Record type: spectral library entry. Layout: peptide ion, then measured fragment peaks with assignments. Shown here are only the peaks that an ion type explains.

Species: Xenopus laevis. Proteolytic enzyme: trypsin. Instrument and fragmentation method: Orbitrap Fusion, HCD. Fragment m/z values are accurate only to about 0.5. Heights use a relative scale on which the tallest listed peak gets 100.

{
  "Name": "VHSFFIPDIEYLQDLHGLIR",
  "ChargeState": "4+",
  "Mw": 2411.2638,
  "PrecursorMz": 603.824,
  "peak_list": [[1064.65, 33, "y9"], [952.52, 46, "y8 isotope"], [951.57, 60, "y8"], [841.65, 45, "y14²⁺"], [823.45, 75, "y7"], [731.35, 62, "b6 or b12²⁺"], [708.39, 42, "y6"], [618.22, 100, "b5"], [614.51, 76, "y10²⁺"], [595.26, 82, "y5"], [561.55, 73, "y14³⁺"], [532.91, 47, "y9²⁺"], [471.27, 39, "b4"], [458.22, 81, "y4"], [237.12, 41, "b2"], [175.11, 49, "y1"], [136.08, 55, "Imm-Y"]]
}
How sure: very high